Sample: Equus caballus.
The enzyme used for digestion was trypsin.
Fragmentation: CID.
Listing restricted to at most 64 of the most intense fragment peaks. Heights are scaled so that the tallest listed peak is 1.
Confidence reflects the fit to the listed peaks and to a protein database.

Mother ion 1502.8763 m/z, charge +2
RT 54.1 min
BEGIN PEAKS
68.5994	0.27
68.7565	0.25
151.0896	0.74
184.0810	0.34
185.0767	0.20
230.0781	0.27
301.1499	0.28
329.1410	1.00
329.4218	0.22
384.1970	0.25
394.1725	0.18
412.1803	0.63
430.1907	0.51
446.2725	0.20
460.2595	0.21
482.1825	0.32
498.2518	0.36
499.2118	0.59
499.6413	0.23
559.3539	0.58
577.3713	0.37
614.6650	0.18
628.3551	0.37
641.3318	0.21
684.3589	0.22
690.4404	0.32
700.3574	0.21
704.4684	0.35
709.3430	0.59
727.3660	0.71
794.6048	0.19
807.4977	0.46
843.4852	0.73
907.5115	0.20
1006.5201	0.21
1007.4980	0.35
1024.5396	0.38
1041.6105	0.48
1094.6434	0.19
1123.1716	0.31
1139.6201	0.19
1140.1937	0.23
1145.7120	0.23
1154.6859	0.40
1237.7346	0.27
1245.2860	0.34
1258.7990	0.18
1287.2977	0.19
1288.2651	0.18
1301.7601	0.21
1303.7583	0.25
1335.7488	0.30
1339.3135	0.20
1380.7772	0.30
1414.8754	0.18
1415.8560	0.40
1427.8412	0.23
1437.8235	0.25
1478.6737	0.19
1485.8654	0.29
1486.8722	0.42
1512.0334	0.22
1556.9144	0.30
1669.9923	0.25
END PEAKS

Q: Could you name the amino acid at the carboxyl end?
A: L/I, leucine or isoleucine.

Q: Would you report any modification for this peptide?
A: The answer is no.

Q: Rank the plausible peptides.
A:
#1 DNVTSPLPSLLVVIAAIFIGFFLGKFIL (prob. 0.99)

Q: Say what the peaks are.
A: 230.0781 is b2, 301.1499 is a3, 329.1410 is b3, 412.1803 is b4-H2O, 430.1907 is b4, 446.2725 is internal FLGK, 499.2118 is b5-H2O, 577.3713 is y5, 690.4404 is y6, 709.3430 is b7-H2O, 727.3660 is b7, 1006.5201 is b10-H2O, 1007.4980 is b10-NH3, 1024.5396 is b10, 1041.6105 is y9, 1154.6859 is y10, 1288.2651 is y24^2+, 1301.7601 is y11, 1335.7488 is b13, 1380.7772 is b26^2+, 1414.8754 is y12, 1485.8654 is y13, 1486.8722 is y13 isotope, 1556.9144 is y14, 1669.9923 is y15